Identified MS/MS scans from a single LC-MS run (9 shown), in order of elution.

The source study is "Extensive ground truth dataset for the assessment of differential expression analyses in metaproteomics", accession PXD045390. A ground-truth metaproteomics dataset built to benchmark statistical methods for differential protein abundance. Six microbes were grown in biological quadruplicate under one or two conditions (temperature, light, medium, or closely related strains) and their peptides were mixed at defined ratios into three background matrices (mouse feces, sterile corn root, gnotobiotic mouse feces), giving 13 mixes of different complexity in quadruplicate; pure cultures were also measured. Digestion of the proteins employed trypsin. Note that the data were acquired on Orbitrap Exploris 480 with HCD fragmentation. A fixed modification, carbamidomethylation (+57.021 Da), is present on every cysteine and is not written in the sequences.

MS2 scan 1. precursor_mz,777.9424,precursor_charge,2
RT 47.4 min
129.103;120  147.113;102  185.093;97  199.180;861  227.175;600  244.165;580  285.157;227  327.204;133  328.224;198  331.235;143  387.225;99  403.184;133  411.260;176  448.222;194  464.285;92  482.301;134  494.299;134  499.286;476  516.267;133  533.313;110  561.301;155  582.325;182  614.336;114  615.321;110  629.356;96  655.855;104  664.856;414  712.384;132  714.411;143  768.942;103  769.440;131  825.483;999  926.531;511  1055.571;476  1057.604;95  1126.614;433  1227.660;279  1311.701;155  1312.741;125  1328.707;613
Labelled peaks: 129.103 is y1-H2O, 147.113 is y1, 185.093 is internal PS, 199.180 is a2, 227.175 is b2, 244.165 is y2, 327.204 is internal PTK, 328.224 is b3, 387.225 is internal ITTA, 403.184 is internal TTAE, 411.260 is b4-H2O, 482.301 is b5-H2O, 499.286 is y5, 582.325 is internal PTKPSA, 614.336 is y12 2+, 629.356 is b6, 655.855 is y13-H2O 2+, 664.856 is y13 2+, 712.384 is b7-H2O, 768.942 is precursor-H2O 2+, 769.440 is precursor-H2O 2+ 13C, 825.483 is y8, 926.531 is y9, 1055.571 is y10, 1126.614 is y11, 1227.660 is y12, 1311.701 is b13, 1328.707 is y13
Peptide candidates:
1. IITTAETPTKPSAPK - 99%
Precursor mass error: +2.4 ppm
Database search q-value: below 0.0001

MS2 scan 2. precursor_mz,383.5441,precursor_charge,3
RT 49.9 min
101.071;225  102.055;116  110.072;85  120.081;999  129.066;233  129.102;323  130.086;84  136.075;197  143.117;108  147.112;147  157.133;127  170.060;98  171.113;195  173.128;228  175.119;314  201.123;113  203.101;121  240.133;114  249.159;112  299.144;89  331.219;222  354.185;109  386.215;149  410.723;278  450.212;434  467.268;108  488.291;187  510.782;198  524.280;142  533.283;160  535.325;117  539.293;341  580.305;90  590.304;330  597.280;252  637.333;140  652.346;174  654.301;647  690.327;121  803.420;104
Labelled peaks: 101.071 is a2, 120.081 is F immonium, 129.066 is b2, 175.119 is y1, 331.219 is y2, 354.185 is y5 2+, 410.723 is y6 2+, 467.268 is y7 2+, 510.782 is y8 2+, 539.293 is y9 2+, 690.327 is y5-NH3, 803.420 is y6-NH3
Peptide candidates:
1. AGSILFNDRR - 99%
Precursor mass error: +0.6 ppm
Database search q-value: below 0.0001

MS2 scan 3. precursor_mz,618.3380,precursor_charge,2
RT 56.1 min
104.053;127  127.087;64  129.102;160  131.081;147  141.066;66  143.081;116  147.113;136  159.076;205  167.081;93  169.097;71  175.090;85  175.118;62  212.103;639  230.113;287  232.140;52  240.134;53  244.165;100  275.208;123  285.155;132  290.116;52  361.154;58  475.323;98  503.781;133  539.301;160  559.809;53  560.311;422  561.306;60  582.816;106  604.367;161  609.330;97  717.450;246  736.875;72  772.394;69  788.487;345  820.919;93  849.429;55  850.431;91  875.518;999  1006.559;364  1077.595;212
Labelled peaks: 104.053 is M immonium, 129.102 is y1-H2O, 131.081 is a2, 141.066 is b2-H2O, 147.113 is y1, 159.076 is b2, 212.103 is b3-H2O, 230.113 is b3, 275.208 is y2, 290.116 is internal SAM, 361.154 is b4, 475.323 is y4, 503.781 is y9 2+, 539.301 is y10 2+, 582.816 is y11 2+, 604.367 is y5, 609.330 is precursor-H2O 2+, 717.450 is y6, 788.487 is y7, 875.518 is y8, 1006.559 is y9, 1077.595 is y10
Peptide candidates:
1. ASAMSAIESIKK - 99%
Precursor mass error: +1.9 ppm
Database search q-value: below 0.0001

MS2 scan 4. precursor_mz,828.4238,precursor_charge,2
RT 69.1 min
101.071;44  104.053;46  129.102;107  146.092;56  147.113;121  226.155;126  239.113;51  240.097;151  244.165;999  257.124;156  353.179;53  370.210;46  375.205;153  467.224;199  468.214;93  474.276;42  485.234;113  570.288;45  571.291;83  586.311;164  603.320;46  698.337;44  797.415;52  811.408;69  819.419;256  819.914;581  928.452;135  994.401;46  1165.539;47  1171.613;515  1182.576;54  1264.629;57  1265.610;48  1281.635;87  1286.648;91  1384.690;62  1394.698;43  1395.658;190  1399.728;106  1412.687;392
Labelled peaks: 101.071 is a1, 104.053 is M immonium, 129.102 is y1-H2O, 147.113 is y1, 226.155 is y2-H2O, 239.113 is b2-H2O, 240.097 is b2-NH3, 244.165 is y2, 257.124 is b2, 353.179 is b3-NH3, 370.210 is b3, 375.205 is y3, 467.224 is b4-H2O, 468.214 is b4-NH3, 474.276 is y4, 485.234 is b4, 586.311 is y10 2+, 603.320 is y5, 698.337 is b12-NH3 2+, 819.419 is precursor-H2O 2+, 819.914 is precursor-NH3 2+, 1165.539 is b10-NH3, 1171.613 is y10, 1182.576 is b10, 1264.629 is b11-NH3, 1281.635 is b11, 1286.648 is y11, 1384.690 is a12, 1395.658 is b12-NH3, 1399.728 is y12, 1412.687 is b12
Peptide candidates:
1. QQLDPSLRDEVMPK - 99%
Precursor mass error: -1.1 ppm
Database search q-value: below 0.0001

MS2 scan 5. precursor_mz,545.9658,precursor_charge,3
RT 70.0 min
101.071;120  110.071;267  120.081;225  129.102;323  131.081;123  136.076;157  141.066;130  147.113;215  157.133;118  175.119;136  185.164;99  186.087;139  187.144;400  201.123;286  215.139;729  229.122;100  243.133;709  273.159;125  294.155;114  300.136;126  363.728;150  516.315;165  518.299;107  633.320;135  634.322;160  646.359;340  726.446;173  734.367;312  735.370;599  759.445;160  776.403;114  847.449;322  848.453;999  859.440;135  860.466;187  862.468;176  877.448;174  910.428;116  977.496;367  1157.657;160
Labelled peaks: 110.071 is H immonium, 129.102 is y1-H2O, 147.113 is y1, 186.087 is b2, 273.159 is y5 2+, 646.359 is y6, 759.445 is y7, 776.403 is b8, 859.440 is b9-H2O, 877.448 is b9, 1157.657 is y11
Peptide candidates:
1. ANGVHPTVTLTPMAVK - 90%
Precursor mass error: -3.6 ppm
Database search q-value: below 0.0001

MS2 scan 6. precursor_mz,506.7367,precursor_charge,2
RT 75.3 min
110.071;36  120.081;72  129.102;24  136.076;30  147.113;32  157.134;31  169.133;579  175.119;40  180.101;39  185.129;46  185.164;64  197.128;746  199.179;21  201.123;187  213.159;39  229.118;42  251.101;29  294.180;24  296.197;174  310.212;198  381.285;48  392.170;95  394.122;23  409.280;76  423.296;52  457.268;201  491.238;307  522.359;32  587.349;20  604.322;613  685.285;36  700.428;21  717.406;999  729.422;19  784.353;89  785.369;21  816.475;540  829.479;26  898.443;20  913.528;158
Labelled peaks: 129.102 is y1-H2O, 136.076 is Y immonium, 147.113 is y1, 201.123 is a2, 229.118 is b2, 685.285 is y5, 784.353 is y6
Peptide candidates:
1. DIVDMYEK - 90%
Precursor mass error: +0.5 ppm
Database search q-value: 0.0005
Another precursor seems to contribute: VPVIIVCGR (2+, m/z 506.80): 175.119 is y1, 197.128 is b2, 296.197 is b3, 392.170 is y3, 409.280 is b4, 491.238 is y4, 604.322 is y5, 717.406 is y6, 816.475 is y7, 913.528 is y8

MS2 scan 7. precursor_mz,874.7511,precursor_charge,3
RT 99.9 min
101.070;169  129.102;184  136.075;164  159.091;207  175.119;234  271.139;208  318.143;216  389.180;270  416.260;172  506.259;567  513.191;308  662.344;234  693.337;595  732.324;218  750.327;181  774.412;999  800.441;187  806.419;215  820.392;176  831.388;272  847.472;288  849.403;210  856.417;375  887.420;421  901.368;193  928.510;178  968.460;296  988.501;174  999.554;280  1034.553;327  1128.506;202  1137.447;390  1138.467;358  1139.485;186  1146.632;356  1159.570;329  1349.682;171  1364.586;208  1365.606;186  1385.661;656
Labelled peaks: 136.075 is Y immonium, 175.119 is y1, 318.143 is internal PYG, 389.180 is internal PYGA, 416.260 is y4, 513.191 is internal PEGND, 693.337 is y14 2+, 732.324 is b7-H2O, 750.327 is b7, 774.412 is y8, 831.388 is b8-H2O, 849.403 is b8, 887.420 is y18 2+, 988.501 is y10, 1159.570 is y12, 1385.661 is y14
Peptide candidates:
1. VAEFTDSVPYGAPEGNDVGETAGALR - 90%
Precursor mass error: +2.6 ppm
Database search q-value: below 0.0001

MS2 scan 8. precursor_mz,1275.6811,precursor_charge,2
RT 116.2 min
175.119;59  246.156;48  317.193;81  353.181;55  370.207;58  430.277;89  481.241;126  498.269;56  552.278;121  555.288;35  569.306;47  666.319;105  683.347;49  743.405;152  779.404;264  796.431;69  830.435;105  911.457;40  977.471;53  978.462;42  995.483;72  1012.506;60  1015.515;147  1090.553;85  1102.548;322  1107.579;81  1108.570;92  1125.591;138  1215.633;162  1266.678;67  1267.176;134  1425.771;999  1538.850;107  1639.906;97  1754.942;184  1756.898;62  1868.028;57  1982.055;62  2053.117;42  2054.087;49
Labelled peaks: 175.119 is y1, 246.156 is y2, 317.193 is y3, 353.181 is b4-NH3, 370.207 is b4, 430.277 is y4, 481.241 is b5-NH3, 498.269 is b5, 552.278 is b6-NH3, 569.306 is b6, 666.319 is b7-NH3, 683.347 is b7, 743.405 is y7, 779.404 is b8-NH3, 796.431 is b8, 830.435 is y8, 911.457 is b9, 995.483 is b10-NH3, 1012.506 is b10, 1015.515 is y10, 1102.548 is y11, 1107.579 is b11-H2O, 1108.570 is b11-NH3, 1125.591 is b11, 1215.633 is y12, 1266.678 is precursor-H2O 2+, 1267.176 is precursor-NH3 2+, 1425.771 is y14, 1538.850 is y15, 1639.906 is y16, 1754.942 is y17, 1868.028 is y18, 1982.055 is y19
Peptide candidates:
1. QLGAQANIDTLPIISGQSPTDIAAR - 99%
Precursor mass error: +1.1 ppm
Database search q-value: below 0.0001

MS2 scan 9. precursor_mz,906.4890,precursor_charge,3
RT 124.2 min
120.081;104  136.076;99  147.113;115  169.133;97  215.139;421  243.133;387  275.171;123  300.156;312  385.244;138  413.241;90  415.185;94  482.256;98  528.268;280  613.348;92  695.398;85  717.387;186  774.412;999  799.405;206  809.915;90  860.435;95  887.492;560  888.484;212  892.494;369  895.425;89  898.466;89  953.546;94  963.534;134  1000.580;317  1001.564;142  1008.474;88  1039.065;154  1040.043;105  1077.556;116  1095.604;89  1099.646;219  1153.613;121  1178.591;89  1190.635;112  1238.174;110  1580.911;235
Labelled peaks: 120.081 is F immonium, 147.113 is y1, 215.139 is a2, 243.133 is b2, 275.171 is y3, 300.156 is b3, 385.244 is a4, 413.241 is b4, 415.185 is internal EGLD, 528.268 is b5, 717.387 is y7, 774.412 is y8, 809.915 is b15 2+, 887.492 is y9, 963.534 is b18-H2O 2+, 1000.580 is y10, 1039.065 is y20 2+, 1095.604 is y21 2+, 1099.646 is y11, 1238.174 is y24 2+, 1580.911 is y16
Peptide candidates:
1. LEGLDLPDFHPADVVVLIGTNNLGAK - 99%
Precursor mass error: +0.6 ppm
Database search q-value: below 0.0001